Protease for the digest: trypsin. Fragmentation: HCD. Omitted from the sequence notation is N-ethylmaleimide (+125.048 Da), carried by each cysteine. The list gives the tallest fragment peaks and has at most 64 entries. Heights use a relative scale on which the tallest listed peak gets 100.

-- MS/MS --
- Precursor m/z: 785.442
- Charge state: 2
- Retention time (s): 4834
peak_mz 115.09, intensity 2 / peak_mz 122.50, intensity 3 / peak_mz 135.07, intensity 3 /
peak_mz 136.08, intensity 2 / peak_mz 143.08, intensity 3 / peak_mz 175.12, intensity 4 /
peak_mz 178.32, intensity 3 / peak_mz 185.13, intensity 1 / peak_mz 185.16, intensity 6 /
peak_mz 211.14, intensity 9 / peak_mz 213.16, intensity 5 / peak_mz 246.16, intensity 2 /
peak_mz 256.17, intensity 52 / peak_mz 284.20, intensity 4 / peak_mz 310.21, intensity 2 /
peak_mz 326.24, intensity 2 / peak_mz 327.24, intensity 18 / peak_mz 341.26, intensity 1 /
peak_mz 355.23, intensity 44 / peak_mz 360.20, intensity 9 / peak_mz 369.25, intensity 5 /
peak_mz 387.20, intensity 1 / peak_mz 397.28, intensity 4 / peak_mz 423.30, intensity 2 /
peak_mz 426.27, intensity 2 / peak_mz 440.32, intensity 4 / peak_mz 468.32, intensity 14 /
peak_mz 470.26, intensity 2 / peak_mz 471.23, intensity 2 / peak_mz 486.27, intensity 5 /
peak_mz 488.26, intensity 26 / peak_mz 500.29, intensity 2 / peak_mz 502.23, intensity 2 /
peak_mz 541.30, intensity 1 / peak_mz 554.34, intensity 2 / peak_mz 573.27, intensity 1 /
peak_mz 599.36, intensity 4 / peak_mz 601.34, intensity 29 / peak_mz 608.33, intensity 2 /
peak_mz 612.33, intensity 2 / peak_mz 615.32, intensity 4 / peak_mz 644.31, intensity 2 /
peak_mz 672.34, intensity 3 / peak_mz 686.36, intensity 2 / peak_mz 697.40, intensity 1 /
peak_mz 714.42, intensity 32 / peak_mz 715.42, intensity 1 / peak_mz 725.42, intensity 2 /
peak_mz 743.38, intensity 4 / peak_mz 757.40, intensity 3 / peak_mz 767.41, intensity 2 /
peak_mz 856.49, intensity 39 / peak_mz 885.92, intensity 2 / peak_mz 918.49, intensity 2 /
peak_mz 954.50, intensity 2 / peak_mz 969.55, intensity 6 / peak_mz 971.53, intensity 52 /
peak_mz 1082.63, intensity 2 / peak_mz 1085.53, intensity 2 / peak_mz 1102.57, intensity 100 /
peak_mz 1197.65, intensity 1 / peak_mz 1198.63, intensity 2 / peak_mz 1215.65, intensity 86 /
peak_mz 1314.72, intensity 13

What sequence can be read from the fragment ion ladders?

The precursor's neutral mass is 1568.869 Da, given m/z 785.442 and charge 2+.

y ions, from the C-terminus, starting at water plus a proton (19.018):
y1 175.12: +156.10 = R
y2 246.16: +71.04 = A
y3 360.20: +114.04 = N
y4 488.26: +128.06 = Q
y5 601.34: +113.08 = L/I
y6 714.42: +113.08 = L/I
y? 971.53: +257.11 = possibly A + W, or E + Q
y? 1102.57: +131.04 = M
y? 1215.65: +113.08 = L/I
y? 1314.72: +99.07 = V
End of the y ladder to MH+: 255.16 = possibly R + V

b fragments, read from the N-terminus, starting with one proton (1.007):
b2 143.08: +142.07 = maybe A + A
b3 256.17: +113.09 = L/I
b4 355.23: +99.06 = V
b5 468.32: +113.09 = L/I
b6 599.36: +131.04 = M
b? 969.55: +370.19 = a stretch that the mass alone does not identify
b? 1082.63: +113.08 = L/I

Reading, N- to C-terminus: [gap 142.07]LVLM[gap 257.11]LLQNAR (unresolved stretches are given as masses). Any L could be I.

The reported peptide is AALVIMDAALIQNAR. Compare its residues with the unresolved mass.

Gap 142.07 -> AA (142.074)
Gap 257.11 -> DAA (257.101)
The whole peptide comes to 1568.871 Da, against 1568.869 measured.

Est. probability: 99%
Identified fragments: 1102.57 = y10+; 1215.65 = y11+; 971.53 = y9+; 256.17 = b3+; 355.23 = b4+; 714.42 = y6+; 601.34 = y5+; 488.26 = y4+; 327.24 = a4+; 468.32 = b5+; 1314.72 = y12+; 360.20 = y3+; 185.16 = internal LV-CO; 969.55 = b10+; 213.16 = internal LV; 369.25 = internal AALI; 175.12 = y1+; 284.20 = internal ALV; 599.36 = b6+; 440.32 = a5+; 397.28 = internal ALVI; 143.08 = b2+; 246.16 = y2+; 115.09 = a2+; 1198.63 = y11-NH3+; 1085.53 = y10-NH3+; 767.41 = b8-H2O+; 471.23 = y4-NH3+; 954.50 = y9-NH3+; 1082.63 = b11+; 608.33 = y11++; 426.27 = internal ALIQ; 326.24 = internal LVI; 185.13 = internal AL; 1197.65 = y11-H2O+; 697.40 = y6-NH3+